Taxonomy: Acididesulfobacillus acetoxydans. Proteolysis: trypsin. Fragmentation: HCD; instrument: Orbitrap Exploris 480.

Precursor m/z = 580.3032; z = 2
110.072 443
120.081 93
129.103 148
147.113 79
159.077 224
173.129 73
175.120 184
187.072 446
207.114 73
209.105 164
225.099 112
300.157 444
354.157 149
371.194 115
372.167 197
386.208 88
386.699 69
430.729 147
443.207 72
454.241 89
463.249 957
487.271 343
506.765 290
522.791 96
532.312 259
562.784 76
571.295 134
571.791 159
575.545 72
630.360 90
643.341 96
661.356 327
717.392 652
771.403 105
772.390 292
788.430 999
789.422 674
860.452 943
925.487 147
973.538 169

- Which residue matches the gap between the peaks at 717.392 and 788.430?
  The match is alanine (A): gap 71.038, residue mass 71.037.

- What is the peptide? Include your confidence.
  FSHASNIVER
Confidence: near certain

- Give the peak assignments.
  110.072 imm(H), 120.081 imm(F), 159.077 AS internal, 175.120 y1+, 207.114 a2+, 209.105 HA internal, 225.099 SH internal, 354.157 b3-H2O+, 372.167 b3+, 386.208 y3-NH3+, 443.207 b4+, 454.241 y8-H2O++, 463.249 y8++, 506.765 y9++, 571.295 p-H2O++, 571.791 p-NH3++, 630.360 y5+, 717.392 y6+, 771.403 y7-NH3+, 788.430 y7+, 925.487 y8+

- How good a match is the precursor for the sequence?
  Calculated m/z: 580.2964; error: +11.8 ppm.

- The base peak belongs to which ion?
  m/z 788.430: y7+, the last 7 residues (ASNIVER), charge 1+.

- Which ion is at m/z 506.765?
  m/z 506.765 = y9++; the last 9 residues (SHASNIVER), charge 2+.

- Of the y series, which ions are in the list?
  y1, y5, y6, y7, y8 and y9.